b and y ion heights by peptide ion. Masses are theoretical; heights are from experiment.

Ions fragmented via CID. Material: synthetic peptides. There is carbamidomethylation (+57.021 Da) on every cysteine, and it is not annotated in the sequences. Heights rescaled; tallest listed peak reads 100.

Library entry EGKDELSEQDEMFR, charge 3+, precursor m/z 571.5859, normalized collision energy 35
	697.297;100 [y5]
	413.182;56 [y6^2]
	453.228;56 [y3]
	825.356;50 [y6]
	521.219;47 [y8^2]
	582.270;37 [y4]
	444.701;34 [b8^2]
	322.187;32 [y2]
	175.119;22 [y1]
	477.703;22 [y7^2]
	630.765;16 [b11^2]
	508.730;16 [b9^2]
	759.352;15 [b7]
	792.354;15 [y13^2]
	696.285;13 [b12^2]
	672.320;10 [b6]
	888.395;9 [b8]
	566.244;8 [b10^2]
	954.399;8 [y7]
	227.118;7 [y3^2]
	349.152;6 [y5^2]
	642.282;6 [y10^2]
	291.639;5 [y4^2]
	763.843;5 [y12^2]
	315.166;4 [b3]
	336.664;3 [b6^2]
	187.071;3 [b2]
	1041.431;3 [y8]
	577.761;2 [y9^2]
	280.122;1 [b5^2]
	1260.523;1 [b11]
	1016.453;1 [b9]

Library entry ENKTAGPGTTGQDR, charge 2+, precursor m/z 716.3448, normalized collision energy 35
	698.347;100 [b7]
	651.823;32 [y13^2]
	888.417;31 [y9]
	1060.502;19 [y11]
	831.396;17 [y8]
	959.454;16 [y10]
	507.746;9 [b11^2]
	594.802;9 [y12^2]
	544.273;8 [b5]
	677.321;7 [y6]
	1257.571;6 [b13]
	473.235;6 [b4]
	475.226;4 [y4]
	601.294;3 [b6]
	418.204;2 [y3]
	576.274;2 [y5]
	755.368;2 [b8]
	416.201;2 [y8^2]
	1188.597;1 [y12]
	957.464;1 [b10]
	571.775;1 [b12^2]

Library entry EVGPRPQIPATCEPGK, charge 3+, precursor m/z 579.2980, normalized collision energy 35
	430.203;100 [y8^2]
	430.230;100 [y4]
	859.398;62 [y8]
	754.388;21 [y14^2]
	539.294;9 [b5]
	439.248;9 [b8^2]
	877.489;8 [b8]
	691.308;4 [y6]
	762.345;4 [y7]
	486.745;3 [y9^2]
	725.877;2 [y13^2]
	590.260;2 [y5]
	599.300;2 [y11^2]
	523.293;2 [b10^2]
	764.405;2 [b7]
	653.832;2 [b12^2]
	718.354;1 [b13^2]
	301.187;1 [y3]
	229.118;1 [b2]
	972.482;1 [y9]
	636.346;1 [b6]
	766.880;1 [b14^2]
	677.351;1 [y12^2]
	346.158;1 [y6^2]
	270.150;1 [b5^2]
	382.706;1 [b7^2]
	383.193;1 [b4]
	795.391;1 [b15^2]
	204.134;1 [y2]
	295.634;1 [y5^2]
	286.140;1 [b3]
	974.542;1 [b9]
	1045.579;1 [b10]
	1197.593;1 [y11]
	573.817;1 [b11^2]

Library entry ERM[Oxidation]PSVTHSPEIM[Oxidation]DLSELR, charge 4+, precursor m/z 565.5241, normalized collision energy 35
	504.278;100 [y4]
	821.864;91 [b14^2]
	821.909;91 [y14^2]
	690.832;60 [b12^2]
	548.245;42 [b14^3]
	548.275;42 [y14^3]
	732.389;35 [y6]
	634.290;20 [b11^2]
	440.216;16 [y7^2]
	764.350;15 [b13^2]
	614.950;15 [b16^3]
	417.246;12 [y3]
	496.758;11 [y8^2]
	577.286;10 [y15^3]
	617.271;9 [b5]
	617.362;9 [y5]
	288.203;6 [y2]
	521.243;6 [b9^2]
	309.139;6 [b5^2]
	309.184;6 [y5^2]
	609.637;6 [y16^3]
	879.424;4 [y7]
	366.698;4 [y6^2]
	721.851;4 [y12^2]
	481.570;3 [y12^3]
	878.406;3 [b15^2]
	657.964;3 [b17^3]
	460.891;3 [b12^3]
	695.659;3 [b18^3]
	515.252;3 [y13^3]
	433.186;2 [b3]
	530.239;2 [b4]
	710.682;2 [y18^3]
	477.727;2 [b8^2]
	609.805;2 [y10^2]
	653.321;2 [y11^2]
	175.119;2 [y1]
	409.197;1 [b7^2]
	358.673;1 [b6^2]
	772.375;1 [y13^2]
	286.151;1 [b2]
	865.425;1 [y15^2]
	987.469;1 [y17^2]
	913.951;1 [y16^2]
	986.443;1 [b17^2]
	217.097;1 [b3^2]
	817.387;1 [b7]
	347.831;1 [b9^3]
	209.126;1 [y3^2]
	423.196;1 [b11^3]
	921.922;1 [b16^2]
	954.446;1 [b8]
	380.182;1 [b10^3]
	561.279;1 [y9^2]
	1041.478;1 [b9]
	992.508;1 [y8]

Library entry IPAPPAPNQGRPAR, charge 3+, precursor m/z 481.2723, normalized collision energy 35
	616.336;100 [y12^2]
	580.818;63 [y11^2]
	532.291;54 [y10^2]
	664.863;25 [y13^2]
	211.144;10 [b2]
	282.181;9 [b3]
	448.246;3 [y8^2]
	379.234;2 [b4]
	598.830;1 [b12^2]
	547.324;1 [b6]
	246.156;1 [y2]
	343.209;1 [y3]
	175.119;1 [y1]
	634.349;1 [b13^2]
	483.765;1 [y9^2]
	556.331;1 [y5]
	758.420;1 [b8]
	684.390;1 [y6]
	798.433;1 [y7]
	550.304;1 [b11^2]
	499.310;1 [y4]
	399.720;1 [y7^2]
	278.669;1 [y5^2]
	476.287;1 [b5]
	644.377;1 [b7]
	172.108;1 [y3^2]
	1063.576;1 [y10]
	895.486;1 [y8]

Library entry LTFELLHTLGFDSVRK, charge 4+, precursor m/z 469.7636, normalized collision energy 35
	554.638;100 [y14^3]
	588.321;24 [y15^3]
	461.261;13 [y8^2]
	215.139;5 [b2]
	693.399;5 [y12^2]
	505.616;4 [y13^3]
	580.315;3 [y10^2]
	757.920;2 [y13^2]
	245.161;2 [y4^2]
	511.785;2 [y9^2]
	636.853;2 [b11^2]
	636.857;2 [y11^2]
	424.907;2 [y11^3]
	694.366;1 [b12^2]
	577.314;1 [b15^3]
	534.808;1 [b9^2]
	152.111;1 [y2^2]
	404.719;1 [y7^2]
	604.334;1 [b5]
	604.341;1 [y5]
	387.212;1 [y10^3]
	341.526;1 [y9^3]
	402.282;1 [y3]
	489.314;1 [y4]
	427.742;1 [b7^2]
	563.319;1 [b10^2]
	147.113;1 [y1]
	376.208;1 [y6^2]
	270.149;1 [y7^3]
	362.207;1 [b3]
	303.214;1 [y2]
	491.250;1 [b4]
	302.674;1 [y5^2]
	202.119;1 [y5^3]
	251.141;1 [y6^3]
	751.410;1 [y6]
	717.418;1 [b6]
	478.266;1 [b8^2]
	808.431;1 [y7]
	854.477;1 [b7]
	955.525;1 [b8]
	163.776;1 [y4^3]
	1068.609;1 [b9]
	831.454;1 [y14^2]
	865.467;1 [b15^2]
	787.417;1 [b14^2]
	1125.630;1 [b10]
	1022.563;1 [y9]

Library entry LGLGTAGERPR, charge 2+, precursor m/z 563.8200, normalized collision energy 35
	428.238;100 [b9^2]
	428.273;100 [y3]
	272.172;73 [y2]
	855.468;60 [b9]
	507.278;55 [y10^2]
	478.767;40 [y9^2]
	614.337;39 [y5]
	685.374;32 [y6]
	175.119;28 [y1]
	422.225;27 [y8^2]
	557.315;25 [y4]
	699.367;20 [b8]
	952.521;19 [b10]
	513.303;19 [b6]
	843.443;18 [y8]
	442.266;17 [b5]
	786.422;16 [y7]
	393.714;12 [y7^2]
	343.191;9 [y6^2]
	341.218;7 [b4]
	171.113;5 [b2]
	284.197;5 [b3]
	956.527;3 [y9]
	570.325;3 [b7]
	1013.549;1 [y10]

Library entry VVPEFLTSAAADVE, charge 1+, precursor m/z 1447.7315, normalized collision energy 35
	1300.678;100 [b13]
	1201.610;48 [b12]
	1249.595;39 [y12]
	1086.583;30 [b11]
	1015.546;26 [b10]
	944.509;14 [b9]
	873.472;4 [b8]
	786.440;4 [b7]
	876.431;2 [y9]
	763.347;2 [y8]
	685.392;2 [b6]
	1023.499;1 [y10]
	662.299;1 [y7]
	1348.663;1 [y13]
	572.308;1 [b5]
	504.230;1 [y5]
	575.267;1 [y6]
	1152.542;1 [y11]
	433.193;1 [y4]

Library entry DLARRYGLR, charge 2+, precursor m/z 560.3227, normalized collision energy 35
	502.809;100 [y8^2]
	473.267;18 [b8^2]
	508.288;12 [y4]
	945.526;4 [b8]
	664.389;3 [y5]
	456.257;3 [b4]
	446.267;3 [y7^2]
	175.119;2 [y1]
	612.358;2 [b5]
	416.725;2 [b7^2]
	345.224;1 [y3]
	288.203;1 [y2]
	229.118;1 [b2]
	410.749;1 [y6^2]
	832.442;1 [b7]
	775.421;1 [b6]
	332.698;1 [y5^2]
	388.214;1 [b6^2]
	300.155;1 [b3]
	254.648;1 [y4^2]
	306.682;1 [b5^2]
	228.632;1 [b4^2]
	891.527;1 [y7]
	820.490;1 [y6]
	1004.611;1 [y8]

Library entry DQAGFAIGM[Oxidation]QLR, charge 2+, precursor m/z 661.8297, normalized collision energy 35
	620.318;100 [y5]
	804.440;54 [y7]
	703.341;44 [b7]
	733.403;42 [y6]
	1008.530;23 [y9]
	590.257;22 [b6]
	1148.541;19 [b11]
	1079.567;18 [y10]
	519.220;17 [b5]
	951.508;15 [y8]
	416.262;11 [y3]
	244.093;10 [b2]
	540.287;10 [y10^2]
	563.297;9 [y4]
	907.398;8 [b9]
	760.362;6 [b8]
	315.130;6 [b3]
	372.151;5 [b4]
	288.203;5 [y2]
	1035.456;4 [b10]
	367.205;1 [y6^2]
	476.258;1 [y8^2]

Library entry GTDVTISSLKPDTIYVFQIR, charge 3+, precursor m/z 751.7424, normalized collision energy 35
	825.462;100 [y6]
	790.446;84 [y13^2]
	714.883;80 [b14^2]
	845.949;71 [b16^2]
	1002.547;69 [b10]
	890.504;61 [y15^2]
	983.512;57 [b18^2]
	563.330;50 [y4]
	690.388;47 [y11^2]
	941.028;45 [y16^2]
	662.398;43 [y5]
	796.414;38 [b15^2]
	874.452;36 [b9]
	1048.075;29 [y18^2]
	919.483;25 [b17^2]
	416.262;24 [y3]
	1039.594;23 [y8]
	1040.054;23 [b19^2]
	674.336;22 [b7]
	288.203;22 [y2]
	587.304;17 [b6]
	658.341;15 [b13^2]
	1251.673;15 [y10]
	501.777;11 [b10^2]
	550.303;10 [b11^2]
	1428.758;9 [b14]
	373.172;9 [b4]
	938.546;9 [y7]
	474.219;8 [b5]
	607.817;7 [b12^2]
	761.368;6 [b8]
	1315.674;6 [b13]
	1214.626;4 [b12]
	1154.620;3 [y9]
	520.300;3 [y8^2]
	274.103;2 [b3]
	1690.890;1 [b16]
	1379.768;1 [y11]
	1591.821;1 [b15]
	282.169;1 [y4^2]

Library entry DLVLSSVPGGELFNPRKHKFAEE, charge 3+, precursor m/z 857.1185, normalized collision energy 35
	928.476;100 [y16^2]
	1121.584;49 [y20^2]
	1065.042;49 [y19^2]
	1021.526;26 [y18^2]
	978.010;14 [y17^2]
	1171.119;6 [y21^2]
	328.187;6 [b3]
	441.271;3 [b4]
	879.950;3 [y15^2]
	528.303;2 [b5]
	714.403;2 [b7]
	615.335;1 [b6]
	628.331;1 [y10^2]
	841.449;1 [b16^2]
	760.362;1 [y6]
	571.309;1 [y9^2]
	495.209;1 [y4]
	1211.647;1 [b22^2]
	1147.126;1 [b21^2]
	868.477;1 [b9]
	811.456;1 [b8]
	1255.654;1 [y10]
	851.439;1 [y14^2]
	888.457;1 [y7]
	1141.611;1 [y9]
	1054.542;1 [b11]
	623.304;1 [y5]
	1111.608;1 [b20^2]
	1314.694;1 [b13]
	1044.558;1 [y8]
	1644.849;1 [y13]
	1402.723;1 [y11]
	522.783;1 [y8^2]
	1038.073;1 [b19^2]
	905.497;1 [b17^2]
	925.499;1 [b10]
	348.140;1 [y3]
	1227.661;1 [y22^2]
	444.732;1 [y7^2]
	312.155;1 [y5^2]

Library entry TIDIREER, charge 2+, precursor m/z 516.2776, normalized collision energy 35
	351.698;100 [y5^2]
	304.162;31 [y2]
	728.394;28 [b6]
	409.212;8 [y6^2]
	857.436;8 [b7]
	175.119;7 [y1]
	433.204;3 [y3]
	817.416;2 [y6]
	330.166;2 [b3]
	599.351;2 [b5]
	215.139;1 [b2]
	295.156;1 [y4^2]
	465.754;1 [y7^2]
	702.389;1 [y5]
	589.305;1 [y4]
	443.250;1 [b4]
	300.179;1 [b5^2]
	429.222;1 [b7^2]
	930.500;1 [y7]